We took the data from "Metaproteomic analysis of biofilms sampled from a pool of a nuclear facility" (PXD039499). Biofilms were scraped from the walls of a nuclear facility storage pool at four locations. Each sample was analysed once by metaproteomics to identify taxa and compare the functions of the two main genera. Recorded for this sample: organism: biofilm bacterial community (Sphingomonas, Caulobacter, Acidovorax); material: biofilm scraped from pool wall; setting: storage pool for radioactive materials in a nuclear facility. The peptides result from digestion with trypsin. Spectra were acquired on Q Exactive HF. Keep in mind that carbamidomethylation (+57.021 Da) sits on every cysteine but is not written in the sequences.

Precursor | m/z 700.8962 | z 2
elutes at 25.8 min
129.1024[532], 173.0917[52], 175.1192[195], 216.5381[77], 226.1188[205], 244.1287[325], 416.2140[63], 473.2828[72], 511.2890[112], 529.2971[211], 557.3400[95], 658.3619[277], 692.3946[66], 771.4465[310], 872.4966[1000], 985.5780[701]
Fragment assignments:
173.0917 → b2
175.1192 → y1
244.1287 → DK internal
416.2140 → b4
473.2828 → y4
511.2890 → b5-H2O
529.2971 → b5
557.3400 → y10++
658.3619 → y6
771.4465 → y7
872.4966 → y8
985.5780 → y9
Top hit: ATDKLTLNAQAVR [firm, 99%]
Modifications: none | Molecular formula: C59H105N19O20 | Calculated mass: 1399.7783 Da | Explained intensity: 80% | Bonds covered: 8 of 12 | Residues whose order the peaks leave open: A1-T2, N8-A9, Q10-V12